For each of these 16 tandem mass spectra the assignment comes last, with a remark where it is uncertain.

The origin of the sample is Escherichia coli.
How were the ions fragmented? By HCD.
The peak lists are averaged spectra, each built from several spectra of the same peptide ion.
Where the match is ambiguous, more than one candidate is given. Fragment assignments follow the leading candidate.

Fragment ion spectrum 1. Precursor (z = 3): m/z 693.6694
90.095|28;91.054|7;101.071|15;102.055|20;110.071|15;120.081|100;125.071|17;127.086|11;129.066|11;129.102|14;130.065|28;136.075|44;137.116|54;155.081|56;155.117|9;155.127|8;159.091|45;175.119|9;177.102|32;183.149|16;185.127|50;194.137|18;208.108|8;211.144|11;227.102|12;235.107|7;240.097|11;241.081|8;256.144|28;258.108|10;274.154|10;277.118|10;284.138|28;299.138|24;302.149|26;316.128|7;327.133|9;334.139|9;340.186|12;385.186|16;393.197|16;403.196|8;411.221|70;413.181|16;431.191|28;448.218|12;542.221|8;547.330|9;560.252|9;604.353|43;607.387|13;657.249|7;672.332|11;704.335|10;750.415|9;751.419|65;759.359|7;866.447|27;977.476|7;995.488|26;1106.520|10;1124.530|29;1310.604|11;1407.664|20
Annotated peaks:
- y1 +R[Label:13C(6)15N(4)], 185.13
- y3 +PE, 411.22
- y4 +K[Label:13C(6)15N(2)], 547.33
- y5 +G, 604.35
- y6 +F, 751.42
- y7 +D, 866.45
- y8 +E, 995.49
- y9 +E, 1124.53
- y10 +W, 1310.60
- y11 +P, 1407.66
- y11++, 704.34
- b2 +IP, 211.14
- b6, 672.33
- y8-H2O, 977.48
- y9-H2O, 1106.52
- y12-H2O++, 759.36
- a2, 183.15
- int. PG-CO, 127.09
- int. PG, 155.08
- int. GK[Label:13C(6)15N(2)], 194.14
- int. PE, 227.10
- int. EQ-H2O, 240.10
- int. PW-CO, 256.14
- int. EQ, 258.11
- int. FE, 277.12
- int. PW, 284.14
- int. PGF, 302.15
- int. WE, 316.13
- int. GFE, 334.14
- int. PWE, 413.18
- int. PGFE, 431.19
- int. PWEE, 542.22
- int. PWEED, 657.25
- immonium Q, 101.07
- immonium E, 102.06
- immonium F, 120.08
- immonium W, 159.09
Peptide matches:
1. IPGFEQPWEEDFGK[Label:13C(6)15N(2)]PER[Label:13C(6)15N(4)] (near certain)
Modifications: a heavy SILAC label on K14 and a heavy SILAC label on R17
Molecular formula: C83[13C]12H133N17[15N]6O29
Share of listed intensity explained: 67%
Bond coverage: 11 of 16
Order taken from the database: I1-P2, G3-Q6, P15-E16

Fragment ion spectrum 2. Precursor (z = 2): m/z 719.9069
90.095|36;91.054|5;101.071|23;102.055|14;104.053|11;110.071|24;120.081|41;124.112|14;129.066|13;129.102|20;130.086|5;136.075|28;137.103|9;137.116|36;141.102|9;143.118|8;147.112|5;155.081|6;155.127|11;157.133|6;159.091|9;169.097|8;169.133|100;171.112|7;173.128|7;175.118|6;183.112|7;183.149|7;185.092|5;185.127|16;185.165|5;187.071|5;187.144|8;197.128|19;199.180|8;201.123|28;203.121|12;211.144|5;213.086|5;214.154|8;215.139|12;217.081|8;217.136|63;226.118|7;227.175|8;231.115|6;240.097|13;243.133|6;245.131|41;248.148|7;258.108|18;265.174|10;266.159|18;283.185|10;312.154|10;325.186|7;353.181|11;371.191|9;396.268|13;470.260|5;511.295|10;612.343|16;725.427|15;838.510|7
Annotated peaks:
- y1 +K[Label:13C(6)15N(2)], 155.13
- y2 +Q, 283.19
- y3 +L, 396.27
- y4 +D, 511.30
- y5 +T, 612.34
- y6 +L, 725.43
- y7 +I, 838.51
- b2 +LM, 245.13
- y1-H2O, 137.12
- y2-H2O, 265.17
- y2-NH3, 266.16
- a2, 217.14
- int. EQI-H2O, 353.18
- int. EQI, 371.19
- int. VEQI, 470.26
- immonium Q, 101.07
- immonium E, 102.06
- immonium M, 104.05
Peptide matches:
1. LMVEQILTDLQK[Label:13C(6)15N(2)] (near certain)
Modifications: a heavy SILAC label on K12
Molecular formula: C57[13C]6H111N13[15N]2O20S
Share of listed intensity explained: 35%
Bond coverage: 8 of 11
Order taken from the database: L1-M2, V3-Q5

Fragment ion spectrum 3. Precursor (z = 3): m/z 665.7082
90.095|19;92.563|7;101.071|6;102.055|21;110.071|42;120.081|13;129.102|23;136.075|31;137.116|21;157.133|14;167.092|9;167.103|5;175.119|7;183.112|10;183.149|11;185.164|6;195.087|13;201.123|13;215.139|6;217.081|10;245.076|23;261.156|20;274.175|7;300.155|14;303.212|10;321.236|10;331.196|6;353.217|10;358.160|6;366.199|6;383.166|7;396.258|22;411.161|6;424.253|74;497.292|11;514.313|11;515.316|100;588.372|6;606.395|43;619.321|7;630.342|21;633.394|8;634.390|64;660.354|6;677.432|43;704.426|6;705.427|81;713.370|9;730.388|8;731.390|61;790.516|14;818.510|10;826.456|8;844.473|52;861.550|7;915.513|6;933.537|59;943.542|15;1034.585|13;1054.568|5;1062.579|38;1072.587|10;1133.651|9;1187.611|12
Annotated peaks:
- y1 +R, 175.12
- b4, 424.25
- b5++ +P, 261.16
- b6 +I, 634.39
- b7 +A, 705.43
- b7++, 353.22
- b8 +L, 818.51
- b9 +D, 933.54
- b10 +E, 1062.58
- a4, 396.26
- a6, 606.40
- a7, 677.43
- a8, 790.52
- a10, 1034.59
- int. ALD, 300.16
- int. GHK[Label:13C(6)15N(2)], 331.20
- int. LDE, 358.16
- int. TDGH, 411.16
- immonium E, 102.06
- immonium H, 110.07
Peptide matches:
1. R[Label:13C(6)15N(4)]GSLPIALDEVITDGHK[Label:13C(6)15N(2)]R (very likely)
Modifications: a heavy SILAC label on R1 and a heavy SILAC label on K17
Molecular formula: C73[13C]12H145N21[15N]6O27
Share of listed intensity explained: 48%
Bond coverage: 8 of 17
Order taken from the database: R1-L4, V11-K17

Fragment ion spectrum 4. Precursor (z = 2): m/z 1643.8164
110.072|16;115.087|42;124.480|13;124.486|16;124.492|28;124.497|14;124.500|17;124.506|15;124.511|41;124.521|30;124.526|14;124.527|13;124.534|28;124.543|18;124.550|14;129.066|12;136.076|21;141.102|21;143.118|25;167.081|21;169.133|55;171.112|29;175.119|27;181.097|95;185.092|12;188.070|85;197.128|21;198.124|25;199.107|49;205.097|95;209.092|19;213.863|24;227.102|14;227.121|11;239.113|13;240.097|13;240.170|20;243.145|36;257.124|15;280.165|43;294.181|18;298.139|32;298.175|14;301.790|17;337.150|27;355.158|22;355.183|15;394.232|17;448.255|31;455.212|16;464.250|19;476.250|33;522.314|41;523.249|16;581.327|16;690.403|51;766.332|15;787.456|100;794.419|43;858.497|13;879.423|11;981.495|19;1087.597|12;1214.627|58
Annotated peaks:
- y1 +R, 175.12
- y4 +PHI, 522.31
- y6 +PA, 690.40
- y7 +P, 787.46
- y8 +A, 858.50
- y10 +QT, 1087.60
- y18++, 981.50
- y22++, 1214.63
- b2 +PT, 199.11
- b3 +V, 298.18
- b6 +PSV, 581.33
- b2-H2O, 181.10
- b3-H2O, 280.17
- b5-H2O, 464.25
- a2, 171.11
- immonium H, 110.07
Peptide matches:
1. PTVPSVPT[Phospho]IPQQPGPIEHEDQTAPPAPHIR (likely)
2. PTVPS[Phospho]VPTIPQQPGPIEHEDQTAPPAPHIR (long shot)
Same sequence; the site is what is uncertain.

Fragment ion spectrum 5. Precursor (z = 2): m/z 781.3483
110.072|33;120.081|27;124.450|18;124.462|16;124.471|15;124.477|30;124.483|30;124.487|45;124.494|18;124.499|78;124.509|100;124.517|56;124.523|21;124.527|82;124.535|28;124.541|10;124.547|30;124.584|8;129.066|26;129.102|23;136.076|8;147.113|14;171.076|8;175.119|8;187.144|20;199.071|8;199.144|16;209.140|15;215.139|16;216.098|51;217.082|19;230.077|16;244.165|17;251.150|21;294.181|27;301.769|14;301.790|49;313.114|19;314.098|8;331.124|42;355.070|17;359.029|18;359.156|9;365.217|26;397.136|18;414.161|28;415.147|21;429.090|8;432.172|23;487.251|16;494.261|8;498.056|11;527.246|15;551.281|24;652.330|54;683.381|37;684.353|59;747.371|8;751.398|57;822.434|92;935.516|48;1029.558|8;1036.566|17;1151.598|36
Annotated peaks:
- y1 +R, 175.12
- b2 +TN, 216.10
- b3 +D, 331.12
- b4 +T, 432.17
- b2-NH3, 199.07
- b3-H2O, 313.11
- b3-NH3, 314.10
- b4-H2O, 414.16
- b4-NH3, 415.15
- b5-H2O, 527.25
- immonium F, 120.08
Peptide matches:
1. TNDTLAVT[Phospho]GEAFSR (likely)
2. TNDTLAVTGEAFS[Phospho]R (long shot)
Same sequence; the site is what is uncertain.

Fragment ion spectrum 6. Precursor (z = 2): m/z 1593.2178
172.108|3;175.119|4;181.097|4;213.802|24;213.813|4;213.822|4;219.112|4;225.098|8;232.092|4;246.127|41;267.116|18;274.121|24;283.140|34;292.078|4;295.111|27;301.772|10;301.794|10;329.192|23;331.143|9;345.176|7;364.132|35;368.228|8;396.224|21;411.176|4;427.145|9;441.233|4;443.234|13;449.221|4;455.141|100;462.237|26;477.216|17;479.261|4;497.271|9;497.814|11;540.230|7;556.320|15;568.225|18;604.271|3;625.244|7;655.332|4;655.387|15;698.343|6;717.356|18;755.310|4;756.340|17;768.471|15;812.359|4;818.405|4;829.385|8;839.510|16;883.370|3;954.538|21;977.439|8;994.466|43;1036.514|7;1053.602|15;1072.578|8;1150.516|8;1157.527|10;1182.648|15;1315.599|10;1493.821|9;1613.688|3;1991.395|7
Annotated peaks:
- y1 +R, 175.12
- y3 +PG, 329.19
- y4 +N, 443.23
- y5 +L, 556.32
- y6 +V, 655.39
- y7 +L, 768.47
- y8 +A, 839.51
- y9 +D, 954.54
- y10 +V, 1053.60
- y11 +E, 1182.65
- y14 +PTL, 1493.82
- b2 +SH, 225.10
- b3 +W, 411.18
- b6 +SEQ, 755.31
- b7 +Q, 883.37
- int. PTLE, 441.23
- int. PTLEVD, 655.33
Peptide matches:
1. SHWSEQQQNNDNGS[Phospho]PTLEVDALVLNPGR (very likely)
Modifications: phosphorylation on S14
Molecular formula: C130H202N41O51P
Share of listed intensity explained: 22%
Bond coverage: 15 of 27
Order taken from the database: S1-H2, S4-Q6, Q8-S14, P15-L17, P26-G27

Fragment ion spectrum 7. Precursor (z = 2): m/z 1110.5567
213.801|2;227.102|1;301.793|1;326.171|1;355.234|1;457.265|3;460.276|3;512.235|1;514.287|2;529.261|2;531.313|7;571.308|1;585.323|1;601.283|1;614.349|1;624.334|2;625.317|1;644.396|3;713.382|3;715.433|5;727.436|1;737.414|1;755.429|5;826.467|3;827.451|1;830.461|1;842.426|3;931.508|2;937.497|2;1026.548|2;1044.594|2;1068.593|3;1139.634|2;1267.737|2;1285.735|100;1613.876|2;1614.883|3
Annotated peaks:
- y4, 460.28
- y5 +A, 531.31
- y6 +I, 644.40
- y7 +A, 715.43
- y8 +D, 830.46
- y9 +T, 931.51
- y10 +L, 1044.59
- y12 +IQ, 1285.74
- y5-NH3, 514.29
- int. EP, 227.10
- int. IQL, 355.23
- int. PGAWGR, 625.32
Peptide matches:
1. T[Phospho]EPGAWGRIQLTDAIAELAK (very likely)
Modifications: phosphorylation on T1
Molecular formula: C95H155N26O33P
Share of listed intensity explained: 72%
Bond coverage: 8 of 19
Order taken from the database: T1-R8, I9-Q10, E17-K20

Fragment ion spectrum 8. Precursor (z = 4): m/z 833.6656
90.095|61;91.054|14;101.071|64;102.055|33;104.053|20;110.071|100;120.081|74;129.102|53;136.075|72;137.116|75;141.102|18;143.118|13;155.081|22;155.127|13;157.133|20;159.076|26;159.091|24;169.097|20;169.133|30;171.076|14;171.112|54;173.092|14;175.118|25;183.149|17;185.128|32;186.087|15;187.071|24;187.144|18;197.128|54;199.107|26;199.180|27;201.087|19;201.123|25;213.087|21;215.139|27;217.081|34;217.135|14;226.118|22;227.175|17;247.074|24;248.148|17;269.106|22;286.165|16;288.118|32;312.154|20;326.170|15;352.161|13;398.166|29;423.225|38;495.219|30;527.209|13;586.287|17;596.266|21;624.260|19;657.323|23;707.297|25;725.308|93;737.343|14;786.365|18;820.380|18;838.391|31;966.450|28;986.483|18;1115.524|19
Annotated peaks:
- y1 +K[Label:13C(6)15N(2)], 155.13
- y2 +M, 286.17
- y3 +H, 423.23
- y4 +Y, 586.29
- y5 +A, 657.32
- y6 +E, 786.37
- y8 +TV, 986.48
- y9 +E, 1115.52
- b2 +TP, 199.11
- b7, 596.27
- b8 +E, 725.31
- b9 +I, 838.39
- b10 +Q, 966.45
- y1-H2O, 137.12
- b8-H2O, 707.30
- b9-H2O, 820.38
- a2, 171.11
- int. GAG, 186.09
- int. PGA, 226.12
- int. TDA, 288.12
- int. PGAGD, 398.17
- int. PPGAGD, 495.22
- int. PGAGDE, 527.21
- immonium Q, 101.07
- immonium E, 102.06
- immonium M, 104.05
- immonium H, 110.07
- immonium Y, 136.08
Peptide matches:
1. TPPGAGDEIQLTDAIDMLIEK[Label:13C(6)15N(2)]ETVEAYHMK[Label:13C(6)15N(2)] (very likely)
Modifications: a heavy SILAC label on K21 and a heavy SILAC label on K30
Molecular formula: C132[13C]12H231N31[15N]4O50S2
Share of listed intensity explained: 52%
Bond coverage: 13 of 29
Order taken from the database: T1-P2, P3-D7, L11-K21, T23-V24

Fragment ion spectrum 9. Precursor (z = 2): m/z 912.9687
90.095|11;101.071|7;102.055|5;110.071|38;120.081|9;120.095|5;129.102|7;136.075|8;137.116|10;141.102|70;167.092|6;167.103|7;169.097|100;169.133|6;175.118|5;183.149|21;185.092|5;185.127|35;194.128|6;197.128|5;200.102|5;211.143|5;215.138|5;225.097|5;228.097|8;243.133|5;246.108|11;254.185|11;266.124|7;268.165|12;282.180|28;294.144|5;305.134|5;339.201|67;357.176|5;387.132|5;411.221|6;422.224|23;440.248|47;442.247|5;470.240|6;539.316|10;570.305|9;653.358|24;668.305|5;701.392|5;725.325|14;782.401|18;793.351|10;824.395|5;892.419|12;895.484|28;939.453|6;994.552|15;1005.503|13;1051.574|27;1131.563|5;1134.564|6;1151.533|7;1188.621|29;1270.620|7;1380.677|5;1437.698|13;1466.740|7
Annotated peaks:
- y1 +R[Label:13C(6)15N(4)], 185.13
- y7, 793.35
- y8 +V, 892.42
- y9 +I, 1005.50
- y11 +HQ, 1270.62
- y13 +PV, 1466.74
- b3 +SGT, 246.11
- b3-H2O, 228.10
- immonium Q, 101.07
- immonium E, 102.06
- immonium H, 110.07
- immonium Y, 136.08
Peptide matches:
1. SGTLPVHQIVGMGEAYR[Label:13C(6)15N(4)] (very likely)
Modifications: a heavy SILAC label on R17
Molecular formula: C73[13C]6H127N19[15N]4O24S
Share of listed intensity explained: 17%
Bond coverage: 7 of 16
Order taken from the database: S1-T3, P5-V6, H7-Q8, G11-Y16

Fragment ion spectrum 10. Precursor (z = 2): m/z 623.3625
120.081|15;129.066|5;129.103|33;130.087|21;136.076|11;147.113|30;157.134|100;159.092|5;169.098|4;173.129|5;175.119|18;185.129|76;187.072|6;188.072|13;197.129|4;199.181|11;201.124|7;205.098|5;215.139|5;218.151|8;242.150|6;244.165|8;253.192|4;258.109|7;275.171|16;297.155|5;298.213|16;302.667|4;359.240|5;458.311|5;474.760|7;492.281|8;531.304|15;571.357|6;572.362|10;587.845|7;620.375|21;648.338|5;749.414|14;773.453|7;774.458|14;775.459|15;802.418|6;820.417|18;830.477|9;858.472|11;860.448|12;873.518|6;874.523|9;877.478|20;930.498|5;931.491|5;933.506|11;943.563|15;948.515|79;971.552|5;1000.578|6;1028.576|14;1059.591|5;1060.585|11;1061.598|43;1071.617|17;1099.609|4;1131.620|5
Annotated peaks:
- y1 +K, 147.11
- y2 +A, 218.15
- y3 +G, 275.17
- y7, 749.41
- y8 +Q, 877.48
- y9 +A, 948.52
- y9++, 474.76
- y10 +I, 1061.60
- y10++, 531.30
- y11++ +L, 587.85
- b2 +AL, 185.13
- b3 +I, 298.21
- b6 +AQE[Cation:Na], 648.34
- b8 +PL, 858.47
- b9 +L, 971.55
- b10 +G, 1028.58
- b11 +A, 1099.61
- y1-H2O, 129.10
- y1-NH3, 130.09
- y2-NH3, 201.12
- y8-NH3, 860.45
- y9-H2O, 930.50
- y9-NH3, 931.49
- a2, 157.13
- a8, 830.48
- a9, 943.56
- a10, 1000.58
- a11, 1071.62
- int. GA, 129.07
- int. LGA, 242.15
Peptide matches:
1. ALIAQEPLLGAK + a sodium ion in place of a proton (+21.982 Da) (site open) (near certain)

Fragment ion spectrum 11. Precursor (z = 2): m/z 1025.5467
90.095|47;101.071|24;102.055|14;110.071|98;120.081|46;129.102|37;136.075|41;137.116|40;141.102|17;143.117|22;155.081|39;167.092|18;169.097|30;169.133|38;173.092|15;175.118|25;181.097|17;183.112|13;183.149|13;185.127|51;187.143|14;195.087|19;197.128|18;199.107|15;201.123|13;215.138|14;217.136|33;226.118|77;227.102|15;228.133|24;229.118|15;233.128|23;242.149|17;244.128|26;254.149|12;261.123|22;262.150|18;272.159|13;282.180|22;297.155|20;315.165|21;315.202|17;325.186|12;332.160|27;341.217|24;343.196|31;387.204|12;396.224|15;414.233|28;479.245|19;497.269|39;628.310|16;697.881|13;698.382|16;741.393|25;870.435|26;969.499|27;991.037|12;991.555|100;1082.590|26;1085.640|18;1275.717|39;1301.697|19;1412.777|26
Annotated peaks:
- immonium Q, 101.07
- immonium E, 102.06
- immonium H, 110.07
Peptide matches:
1. AT[Carbamyl]AVAIHGK[Carbamyl]LVELMPQSR[Carbamyl] (toss-up)
2. GVADTKAALDGARYILMER (long shot)
3. AT[Carbamyl]VAAIHGK[Carbamyl]LVELMPQSR[Carbamyl] (long shot)
4. [Carbamyl]-AT[Carbamyl]AVAIHGKLVELMPQSR[Carbamyl] (long shot)

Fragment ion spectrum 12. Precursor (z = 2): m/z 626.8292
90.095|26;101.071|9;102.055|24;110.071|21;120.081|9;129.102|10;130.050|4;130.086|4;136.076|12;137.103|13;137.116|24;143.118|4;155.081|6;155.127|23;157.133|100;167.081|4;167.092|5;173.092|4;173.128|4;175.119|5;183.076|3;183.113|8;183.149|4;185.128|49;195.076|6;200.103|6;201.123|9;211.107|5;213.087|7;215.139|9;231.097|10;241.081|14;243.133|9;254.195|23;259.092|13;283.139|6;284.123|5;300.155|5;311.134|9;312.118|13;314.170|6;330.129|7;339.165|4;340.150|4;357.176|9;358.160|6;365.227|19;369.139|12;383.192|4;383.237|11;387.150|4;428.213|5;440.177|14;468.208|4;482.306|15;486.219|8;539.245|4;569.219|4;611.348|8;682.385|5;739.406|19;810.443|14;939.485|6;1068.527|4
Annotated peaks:
- y1 +K[Label:13C(6)15N(2)], 155.13
- y2 +V, 254.20
- y3 +E, 383.24
- y4 +V, 482.31
- y5 +E, 611.35
- y6 +A, 682.39
- y7 +G, 739.41
- y8 +A, 810.44
- y9 +E, 939.49
- y10 +E, 1068.53
- b2 +AL, 185.13
- b3 +E, 314.17
- y1-H2O, 137.12
- y3-H2O, 365.23
- a2, 157.13
- int. AGA, 200.10
- int. LE-CO, 215.14
- int. EE-CO, 231.10
- int. EE-H2O, 241.08
- int. LE, 243.13
- int. EE, 259.09
- int. AEV, 300.16
- int. EEA-H2O, 312.12
- int. EEA, 330.13
- int. EVE-H2O, 340.15
- int. GAEV, 357.18
- int. EVE, 358.16
- int. EEAG, 387.15
- immonium E, 102.06
Peptide matches:
1. ALEEAGAEVEVK[Label:13C(6)15N(2)] (near certain)
Modifications: a heavy SILAC label on K12
Molecular formula: C47[13C]6H89N11[15N]2O21
Share of listed intensity explained: 64%
Bond coverage: 10 of 11
Order taken from the database: A1-L2

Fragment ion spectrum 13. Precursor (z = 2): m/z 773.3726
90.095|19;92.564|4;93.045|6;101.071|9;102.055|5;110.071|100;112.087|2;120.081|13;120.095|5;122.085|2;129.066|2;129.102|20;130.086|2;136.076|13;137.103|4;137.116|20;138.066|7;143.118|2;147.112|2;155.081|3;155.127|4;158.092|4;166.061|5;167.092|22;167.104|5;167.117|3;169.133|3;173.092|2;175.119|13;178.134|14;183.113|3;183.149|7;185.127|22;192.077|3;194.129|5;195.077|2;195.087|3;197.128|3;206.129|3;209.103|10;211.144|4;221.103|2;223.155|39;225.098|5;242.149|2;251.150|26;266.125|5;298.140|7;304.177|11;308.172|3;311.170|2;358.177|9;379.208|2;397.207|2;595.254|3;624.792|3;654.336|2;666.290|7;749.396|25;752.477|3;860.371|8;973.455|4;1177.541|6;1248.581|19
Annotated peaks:
- b2 +HL, 251.15
- b4 +AG, 379.21
- y2-H2O, 358.18
- b3-H2O, 304.18
- b6-H2O++, 311.17
- a2, 223.16
- int. LAG, 242.15
- immonium H, 110.07
- immonium F, 120.08
- immonium Y, 136.08
Peptide matches:
1. HLAGFIH[Carbamidomethyl]ACYS[Carbamidomethyl]R[Carbamidomethyl] (toss-up)

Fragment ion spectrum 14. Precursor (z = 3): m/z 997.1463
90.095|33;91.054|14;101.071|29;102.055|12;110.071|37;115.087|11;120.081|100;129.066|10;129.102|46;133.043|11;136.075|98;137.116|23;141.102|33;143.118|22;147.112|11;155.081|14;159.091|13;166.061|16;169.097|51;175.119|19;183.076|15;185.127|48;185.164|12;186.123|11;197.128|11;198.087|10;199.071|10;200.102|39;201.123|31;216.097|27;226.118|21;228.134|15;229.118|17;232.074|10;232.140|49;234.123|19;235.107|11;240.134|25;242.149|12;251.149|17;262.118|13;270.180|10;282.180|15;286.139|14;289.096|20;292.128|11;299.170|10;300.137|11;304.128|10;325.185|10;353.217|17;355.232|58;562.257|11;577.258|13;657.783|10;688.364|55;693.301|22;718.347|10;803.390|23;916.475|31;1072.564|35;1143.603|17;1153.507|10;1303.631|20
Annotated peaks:
- y1 +R[Label:13C(6)15N(4)], 185.13
- y3 +AV, 355.23
- y6 +FAD, 688.36
- y7 +D, 803.39
- y8 +I, 916.48
- y10 +GV, 1072.56
- y11 +A, 1143.60
- y12 +C[Carbamidomethyl], 1303.63
- b2 +AP, 169.10
- b3 +A, 240.13
- b12, 1153.51
- b12++, 577.26
- b14-H2O++, 693.30
- a2, 141.10
- int. AG-CO, 101.07
- int. AG, 129.07
- int. SL, 201.12
- int. AGV, 228.13
- int. ID, 229.12
- int. C[Carbamidomethyl]A, 232.07
- int. GVI, 270.18
- int. DAV, 286.14
- int. C[Carbamidomethyl]AG, 289.10
- int. PAM, 300.14
- immonium E, 102.06
- immonium H, 110.07
- immonium F, 120.08
- immonium C(cam), 133.04
- immonium Y, 136.08
Peptide matches:
1. APAMMAGHSLGEYSALVC[Carbamidomethyl]AGVIDFADAVR[Label:13C(6)15N(4)] (very likely)
Modifications: carbamidomethylation on C18 and a heavy SILAC label on R29
Molecular formula: C123[13C]6H203N31[15N]4O40S3
Share of listed intensity explained: 59%
Bond coverage: 11 of 28
Order taken from the database: A1-P2, M4-E12, Y13-V17, G20-V21, F24-D26, A27-V28

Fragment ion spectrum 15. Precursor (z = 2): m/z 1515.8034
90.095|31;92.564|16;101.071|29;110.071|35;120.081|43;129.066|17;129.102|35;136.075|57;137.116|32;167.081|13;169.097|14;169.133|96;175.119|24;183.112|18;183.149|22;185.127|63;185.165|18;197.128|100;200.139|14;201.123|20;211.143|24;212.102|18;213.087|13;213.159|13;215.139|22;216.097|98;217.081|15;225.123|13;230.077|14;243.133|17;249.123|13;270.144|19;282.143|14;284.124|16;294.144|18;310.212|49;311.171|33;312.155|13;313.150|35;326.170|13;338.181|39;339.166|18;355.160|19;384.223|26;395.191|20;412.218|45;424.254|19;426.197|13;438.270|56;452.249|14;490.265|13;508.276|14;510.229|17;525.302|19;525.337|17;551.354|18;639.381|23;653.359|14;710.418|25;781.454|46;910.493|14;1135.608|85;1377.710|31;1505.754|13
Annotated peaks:
- y1 +R[Label:13C(6)15N(4)], 185.13
- y4 +ILN, 525.34
- y5 +N, 639.38
- y6 +A, 710.42
- y7 +A, 781.45
- y8 +E, 910.49
- y10 +PQ, 1135.61
- y13 +GGQ, 1377.71
- y14 +Q, 1505.75
- b2 +TN, 216.10
- b3 +P, 313.15
- b4 +V, 412.22
- b5 +L, 525.30
- b6 +Q, 653.36
- y2-NH3, 282.14
- b4-NH3, 395.19
- b5-NH3, 508.28
- a4, 384.22
- int. PVL, 310.21
- int. NPV, 311.17
- int. PQE, 355.16
- int. NPVL, 424.25
- int. PQEA, 426.20
- int. PVLQ, 438.27
- int. PVLQL, 551.35
- immonium Q, 101.07
- immonium Y, 136.08
Peptide matches:
1. TNPVLQLNLANAYLQGGQPQEAANILNR[Label:13C(6)15N(4)] (near certain)
Modifications: a heavy SILAC label on R28
Molecular formula: C125[13C]6H214N36[15N]4O42
Share of listed intensity explained: 50%
Bond coverage: 14 of 27
Order taken from the database: T1-N2, L7-L14, G16-Q18, P19-Q20, I25-N27

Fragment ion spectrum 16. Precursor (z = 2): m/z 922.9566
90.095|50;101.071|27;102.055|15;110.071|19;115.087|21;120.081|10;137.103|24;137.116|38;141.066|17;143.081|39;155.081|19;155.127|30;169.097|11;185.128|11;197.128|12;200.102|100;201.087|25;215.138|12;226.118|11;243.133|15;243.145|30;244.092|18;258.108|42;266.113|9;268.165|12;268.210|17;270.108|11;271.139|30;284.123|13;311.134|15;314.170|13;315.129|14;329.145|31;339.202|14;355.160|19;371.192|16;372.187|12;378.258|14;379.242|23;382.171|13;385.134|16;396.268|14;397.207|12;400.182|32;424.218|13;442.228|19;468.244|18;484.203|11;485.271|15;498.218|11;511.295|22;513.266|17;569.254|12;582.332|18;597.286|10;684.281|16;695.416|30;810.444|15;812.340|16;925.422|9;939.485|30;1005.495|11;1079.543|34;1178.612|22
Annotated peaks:
- b2 +AA, 143.08
- b3 +G, 200.10
- b4 +A, 271.14
- b5 +E, 400.18
- b6 +L, 513.27
- y4-H2O, 485.27
- b5-H2O, 382.17
- a2, 115.09
- a4, 243.15
- a5, 372.19
- int. GAE, 258.11
- int. AEL, 314.17
- int. ADQ, 315.13
- int. AGAE, 329.15
- int. GAEL, 371.19
- immonium Q, 101.07
- immonium E, 102.06
Peptide matches:
1. AAGAELVGM[Carbamidomethyl]E[Carbamidomethyl]DLADQIK (long shot)
2. AAGAELVGM[Carbamidomethyl]ED[Carbamidomethyl]LADQIK (long shot)
3. AAGAELVGM[Carbamidomethyl]EDLAD[Carbamidomethyl]QIK (long shot)
Same sequence; the site is what is uncertain.